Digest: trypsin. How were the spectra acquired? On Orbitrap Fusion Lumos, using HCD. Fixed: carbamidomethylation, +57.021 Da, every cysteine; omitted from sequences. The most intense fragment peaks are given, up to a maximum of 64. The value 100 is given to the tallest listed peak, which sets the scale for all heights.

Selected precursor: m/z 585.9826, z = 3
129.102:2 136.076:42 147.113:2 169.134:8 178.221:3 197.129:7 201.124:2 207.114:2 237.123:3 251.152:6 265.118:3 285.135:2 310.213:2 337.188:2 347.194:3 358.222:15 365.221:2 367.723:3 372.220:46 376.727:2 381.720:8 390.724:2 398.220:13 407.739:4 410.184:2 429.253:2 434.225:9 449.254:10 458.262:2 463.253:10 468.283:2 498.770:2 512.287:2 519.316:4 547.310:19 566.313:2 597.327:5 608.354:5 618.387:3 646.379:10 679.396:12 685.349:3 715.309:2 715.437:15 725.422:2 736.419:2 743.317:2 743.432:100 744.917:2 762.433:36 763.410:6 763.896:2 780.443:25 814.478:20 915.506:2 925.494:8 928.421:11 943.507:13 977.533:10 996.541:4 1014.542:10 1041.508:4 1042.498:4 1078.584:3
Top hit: DSFDHLVGGIPVTLSAK
Certainty: 90%
Modifications: none; Monoisotopic mass: 1754.9203 Da; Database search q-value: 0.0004
Fragment ions: 147.11 -> y1, 519.32 -> y5, 618.39 -> y6, 715.44 -> y7, 358.22 -> y7^2+, 715.31 -> b6, 928.42 -> b9, 1041.51 -> b10, 129.10 -> y1-18, 201.12 -> y2-17, 251.15 -> y5-18^2+
Probably mixed in: IHFPLATYAPVISAEK, charge 3, m/z 586.33; its peaks: 347.19 -> y3, 398.22 -> b3, 434.23 -> y4, 547.31 -> y5, 608.35 -> b5, 646.38 -> y6, 679.40 -> b6, 743.43 -> y7, 780.44 -> b7, 943.51 -> b8, 977.53 -> y9, 1014.54 -> b9, 1078.58 -> y10